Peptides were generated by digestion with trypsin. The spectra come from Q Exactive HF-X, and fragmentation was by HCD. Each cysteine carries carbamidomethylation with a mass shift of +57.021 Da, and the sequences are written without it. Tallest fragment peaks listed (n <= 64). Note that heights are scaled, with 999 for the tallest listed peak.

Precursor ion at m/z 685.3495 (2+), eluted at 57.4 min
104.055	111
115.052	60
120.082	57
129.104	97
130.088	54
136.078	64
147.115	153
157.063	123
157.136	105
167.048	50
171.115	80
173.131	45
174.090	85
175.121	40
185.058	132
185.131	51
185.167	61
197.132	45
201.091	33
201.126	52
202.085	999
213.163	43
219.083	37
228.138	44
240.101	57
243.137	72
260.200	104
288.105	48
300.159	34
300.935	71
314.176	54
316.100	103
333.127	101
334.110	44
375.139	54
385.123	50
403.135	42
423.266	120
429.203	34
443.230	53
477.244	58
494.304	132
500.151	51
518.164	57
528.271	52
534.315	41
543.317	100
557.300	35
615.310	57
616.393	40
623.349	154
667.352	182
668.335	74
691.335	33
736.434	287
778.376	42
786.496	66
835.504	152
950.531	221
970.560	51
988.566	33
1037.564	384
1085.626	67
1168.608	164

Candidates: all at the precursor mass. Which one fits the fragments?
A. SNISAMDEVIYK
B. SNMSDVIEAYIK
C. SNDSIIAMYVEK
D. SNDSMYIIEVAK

SNMSDVIEAYIK (B).

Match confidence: confident, 99%
Fragment annotation: 104.06 imm(M); 129.10 y1-H2O; 130.09 y1-NH3; 136.08 imm(Y); 147.12 y1; 174.09 a2; 185.06 b2-NH3; 185.17 int VI-CO; 201.09 int EA; 202.09 b2; 213.16 int VI; 219.08 int MS; 243.14 int IE; 260.20 y2; 314.18 int IEA; 316.10 b3-NH3; 333.13 b3; 334.11 int MSD; 403.14 b4-NH3; 423.27 y3; 477.24 int IEAY; 494.30 y4; 518.16 b5-NH3; 623.35 y5; 736.43 y6; 835.50 y7; 950.53 y8; 1037.56 y9; 1168.61 y10